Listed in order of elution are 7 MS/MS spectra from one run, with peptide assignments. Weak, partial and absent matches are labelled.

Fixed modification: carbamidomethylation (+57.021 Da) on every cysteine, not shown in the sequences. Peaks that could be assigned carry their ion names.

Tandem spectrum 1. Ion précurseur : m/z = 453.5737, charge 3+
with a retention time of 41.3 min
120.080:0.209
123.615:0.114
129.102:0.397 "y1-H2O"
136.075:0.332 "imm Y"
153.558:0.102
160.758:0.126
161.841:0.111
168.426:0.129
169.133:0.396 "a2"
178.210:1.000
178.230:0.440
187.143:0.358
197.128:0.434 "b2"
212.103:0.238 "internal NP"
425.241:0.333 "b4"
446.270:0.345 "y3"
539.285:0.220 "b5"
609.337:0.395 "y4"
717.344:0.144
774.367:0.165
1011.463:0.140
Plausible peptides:
#1 PVIDNPNYK(gg)GK | 98%
Modifications: a diglycine remnant of ubiquitin on K9 | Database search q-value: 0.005 | Organism: Homo sapiens | Order taken from the database: P1-V2, I3-D4, P6-N7, K9-K11

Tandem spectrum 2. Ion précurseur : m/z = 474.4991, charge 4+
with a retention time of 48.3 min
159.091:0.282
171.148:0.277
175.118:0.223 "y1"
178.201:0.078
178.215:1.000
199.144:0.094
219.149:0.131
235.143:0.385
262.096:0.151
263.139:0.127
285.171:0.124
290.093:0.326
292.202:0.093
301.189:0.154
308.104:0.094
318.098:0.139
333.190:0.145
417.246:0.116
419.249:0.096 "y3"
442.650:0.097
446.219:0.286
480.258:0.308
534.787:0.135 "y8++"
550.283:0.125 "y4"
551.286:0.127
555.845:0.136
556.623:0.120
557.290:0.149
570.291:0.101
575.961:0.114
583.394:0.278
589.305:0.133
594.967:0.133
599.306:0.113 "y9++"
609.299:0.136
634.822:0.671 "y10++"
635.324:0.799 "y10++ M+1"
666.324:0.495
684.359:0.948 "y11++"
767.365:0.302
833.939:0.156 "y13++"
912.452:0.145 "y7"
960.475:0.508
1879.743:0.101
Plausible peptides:
#1 IN(deam)GK(gg)VAERPQHMLMR | 90%
Modifications: deamidation on N2 and a diglycine remnant of ubiquitin on K4 | Organism: Homo sapiens | Order taken from the database: I1-N2, G3-K4, P9-H11, L13-M14

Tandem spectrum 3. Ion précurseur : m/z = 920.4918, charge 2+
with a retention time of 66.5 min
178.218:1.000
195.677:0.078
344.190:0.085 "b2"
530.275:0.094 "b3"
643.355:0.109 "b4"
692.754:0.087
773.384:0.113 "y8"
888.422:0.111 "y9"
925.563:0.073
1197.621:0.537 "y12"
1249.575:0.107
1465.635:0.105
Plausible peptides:
#1 TK(gg)WIPLVN(deam)GGTTQGPR | 45%
#2 another sequence or form | 55%

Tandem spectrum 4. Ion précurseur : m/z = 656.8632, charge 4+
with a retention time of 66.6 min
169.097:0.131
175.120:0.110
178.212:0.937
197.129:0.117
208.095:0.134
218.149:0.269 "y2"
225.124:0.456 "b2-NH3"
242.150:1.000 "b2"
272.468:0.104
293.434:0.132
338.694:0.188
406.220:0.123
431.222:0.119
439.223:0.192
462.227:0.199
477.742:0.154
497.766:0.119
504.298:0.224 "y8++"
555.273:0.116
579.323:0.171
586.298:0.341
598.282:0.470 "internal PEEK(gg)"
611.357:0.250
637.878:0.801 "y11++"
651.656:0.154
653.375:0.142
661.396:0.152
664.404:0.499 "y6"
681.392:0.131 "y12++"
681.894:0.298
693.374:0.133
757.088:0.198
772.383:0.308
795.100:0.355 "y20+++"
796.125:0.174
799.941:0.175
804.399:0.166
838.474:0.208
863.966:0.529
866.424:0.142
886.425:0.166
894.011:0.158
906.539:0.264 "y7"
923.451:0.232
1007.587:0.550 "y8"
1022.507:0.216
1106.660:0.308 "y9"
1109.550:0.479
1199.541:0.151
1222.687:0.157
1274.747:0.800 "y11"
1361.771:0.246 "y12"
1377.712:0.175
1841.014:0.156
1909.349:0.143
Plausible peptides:
#1 IQPEEK(gg)PVEVSPAVTK(gg)GLYIAK | 35%
#2 another sequence or form | 65%

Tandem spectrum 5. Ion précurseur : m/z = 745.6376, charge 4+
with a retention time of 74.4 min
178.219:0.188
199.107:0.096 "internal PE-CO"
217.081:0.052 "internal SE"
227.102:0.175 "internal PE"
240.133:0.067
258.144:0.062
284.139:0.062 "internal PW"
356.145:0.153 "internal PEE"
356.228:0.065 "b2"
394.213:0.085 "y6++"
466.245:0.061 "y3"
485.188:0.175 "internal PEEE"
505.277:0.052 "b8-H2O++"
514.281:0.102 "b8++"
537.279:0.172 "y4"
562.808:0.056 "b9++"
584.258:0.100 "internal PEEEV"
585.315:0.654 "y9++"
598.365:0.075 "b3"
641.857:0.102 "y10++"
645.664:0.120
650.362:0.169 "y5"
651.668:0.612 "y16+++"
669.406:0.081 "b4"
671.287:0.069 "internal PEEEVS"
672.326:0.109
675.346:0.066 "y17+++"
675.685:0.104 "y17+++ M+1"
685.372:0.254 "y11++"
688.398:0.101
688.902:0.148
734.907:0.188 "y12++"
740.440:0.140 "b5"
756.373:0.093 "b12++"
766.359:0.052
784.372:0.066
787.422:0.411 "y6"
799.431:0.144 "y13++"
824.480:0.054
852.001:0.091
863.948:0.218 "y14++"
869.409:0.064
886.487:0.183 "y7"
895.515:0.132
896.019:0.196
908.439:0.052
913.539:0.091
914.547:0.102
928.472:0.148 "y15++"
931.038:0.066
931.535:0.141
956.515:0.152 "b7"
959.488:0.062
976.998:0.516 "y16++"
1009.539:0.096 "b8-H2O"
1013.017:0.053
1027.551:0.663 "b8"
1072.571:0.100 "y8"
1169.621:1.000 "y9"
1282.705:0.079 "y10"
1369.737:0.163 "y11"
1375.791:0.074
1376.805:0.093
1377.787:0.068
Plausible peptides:
#1 K(gg)LK(gg)AASEAPEEEVSLPWVHLAYQR | 60%
#2 another sequence or form | 40%

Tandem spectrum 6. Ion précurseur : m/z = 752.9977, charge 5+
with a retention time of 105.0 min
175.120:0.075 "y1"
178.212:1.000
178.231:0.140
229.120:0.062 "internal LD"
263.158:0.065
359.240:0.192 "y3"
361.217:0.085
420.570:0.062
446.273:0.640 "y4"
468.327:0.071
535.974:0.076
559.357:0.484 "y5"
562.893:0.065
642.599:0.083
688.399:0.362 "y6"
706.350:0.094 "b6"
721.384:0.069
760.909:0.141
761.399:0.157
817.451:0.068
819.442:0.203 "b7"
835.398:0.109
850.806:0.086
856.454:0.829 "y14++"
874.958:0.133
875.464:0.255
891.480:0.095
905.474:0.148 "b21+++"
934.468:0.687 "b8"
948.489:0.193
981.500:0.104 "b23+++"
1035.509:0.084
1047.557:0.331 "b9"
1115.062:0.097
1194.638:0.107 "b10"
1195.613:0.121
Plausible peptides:
#1 VPQFSFLDIFPK(gg)VTCRPPK(gg)EVIDMELSALR | 30%
#2 another sequence or form | 70%

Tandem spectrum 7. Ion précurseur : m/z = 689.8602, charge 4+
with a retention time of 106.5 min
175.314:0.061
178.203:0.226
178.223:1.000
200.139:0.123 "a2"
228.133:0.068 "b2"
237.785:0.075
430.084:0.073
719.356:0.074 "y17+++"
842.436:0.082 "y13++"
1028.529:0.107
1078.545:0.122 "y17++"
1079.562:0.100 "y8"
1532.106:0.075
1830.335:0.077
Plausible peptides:
#1 NLATTVTEEILEKSFSEFGK(gg)LER selected as M+1 | 40%
#2 NLATTVTEEILEK(gg)SFSEFGKLER selected as M+1 | 20%
#3 another sequence or form | 40%
These differ only in where the modification sits.

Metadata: Sample origin: Homo sapiens. The sample: strain: HEK293T; material: cells; genotype: mysterin RZ finger mutant (H4509A) overexpression; extract: K-ε-GG ubiquitin remnant peptide enrichment. The peptides come from proteins digested with trypsin. Which instrument and fragmentation? Orbitrap Fusion Lumos and HCD.